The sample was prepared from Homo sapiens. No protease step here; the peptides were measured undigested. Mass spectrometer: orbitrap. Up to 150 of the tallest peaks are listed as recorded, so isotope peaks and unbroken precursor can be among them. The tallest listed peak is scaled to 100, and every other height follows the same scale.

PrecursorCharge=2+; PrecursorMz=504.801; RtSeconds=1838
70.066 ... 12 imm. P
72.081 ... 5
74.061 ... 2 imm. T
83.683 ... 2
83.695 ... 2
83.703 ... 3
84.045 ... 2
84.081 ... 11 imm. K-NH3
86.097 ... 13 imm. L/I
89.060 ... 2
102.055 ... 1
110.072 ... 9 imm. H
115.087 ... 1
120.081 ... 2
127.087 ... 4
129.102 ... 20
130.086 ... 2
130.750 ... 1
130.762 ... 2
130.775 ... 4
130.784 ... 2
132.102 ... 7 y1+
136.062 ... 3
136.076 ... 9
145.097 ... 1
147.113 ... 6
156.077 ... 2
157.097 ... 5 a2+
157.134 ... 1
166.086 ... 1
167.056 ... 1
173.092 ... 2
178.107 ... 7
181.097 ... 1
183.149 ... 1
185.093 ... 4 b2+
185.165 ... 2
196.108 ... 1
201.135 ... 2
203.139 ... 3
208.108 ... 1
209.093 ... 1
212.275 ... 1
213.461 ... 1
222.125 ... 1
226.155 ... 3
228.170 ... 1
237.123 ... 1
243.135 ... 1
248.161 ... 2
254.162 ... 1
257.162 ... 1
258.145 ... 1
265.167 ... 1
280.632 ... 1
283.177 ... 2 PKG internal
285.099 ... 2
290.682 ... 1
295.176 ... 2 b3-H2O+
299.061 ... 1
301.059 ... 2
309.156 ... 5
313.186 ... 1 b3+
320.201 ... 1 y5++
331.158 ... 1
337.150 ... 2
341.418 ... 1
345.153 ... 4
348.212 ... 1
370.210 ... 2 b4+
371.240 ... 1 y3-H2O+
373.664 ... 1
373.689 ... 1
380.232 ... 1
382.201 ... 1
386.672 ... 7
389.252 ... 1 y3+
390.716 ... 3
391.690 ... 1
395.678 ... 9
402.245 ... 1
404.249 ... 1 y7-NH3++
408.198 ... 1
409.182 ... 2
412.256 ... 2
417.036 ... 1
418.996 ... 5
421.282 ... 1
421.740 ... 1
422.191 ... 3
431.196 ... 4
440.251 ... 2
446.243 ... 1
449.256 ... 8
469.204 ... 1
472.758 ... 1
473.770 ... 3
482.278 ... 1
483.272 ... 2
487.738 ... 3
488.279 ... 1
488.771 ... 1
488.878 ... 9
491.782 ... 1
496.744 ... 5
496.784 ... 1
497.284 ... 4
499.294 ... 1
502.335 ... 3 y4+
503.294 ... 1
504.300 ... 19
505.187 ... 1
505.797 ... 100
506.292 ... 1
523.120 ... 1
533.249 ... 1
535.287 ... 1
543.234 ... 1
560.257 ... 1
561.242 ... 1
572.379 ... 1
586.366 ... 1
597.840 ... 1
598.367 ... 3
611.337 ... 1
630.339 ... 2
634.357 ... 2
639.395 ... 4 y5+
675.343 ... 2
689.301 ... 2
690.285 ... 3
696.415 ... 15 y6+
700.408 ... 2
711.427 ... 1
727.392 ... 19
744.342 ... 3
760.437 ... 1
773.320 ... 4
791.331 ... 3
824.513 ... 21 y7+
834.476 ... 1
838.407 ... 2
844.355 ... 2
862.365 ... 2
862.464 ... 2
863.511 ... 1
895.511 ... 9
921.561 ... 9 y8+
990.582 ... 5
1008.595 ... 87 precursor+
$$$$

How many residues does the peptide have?
Its length is 9 residues.

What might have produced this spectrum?
SPKGHLTRL, very strong

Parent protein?
DNA-3-methyladenine glycosylase (MPG, P29372), residues 78 to 86.

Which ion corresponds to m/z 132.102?
Identity of m/z 132.102: y1+ - the last residue (L), charge 1+.

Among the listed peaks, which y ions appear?
y1, y3, y4, y5, y6, y7 and y8.

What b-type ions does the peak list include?
b2, b3 and b4.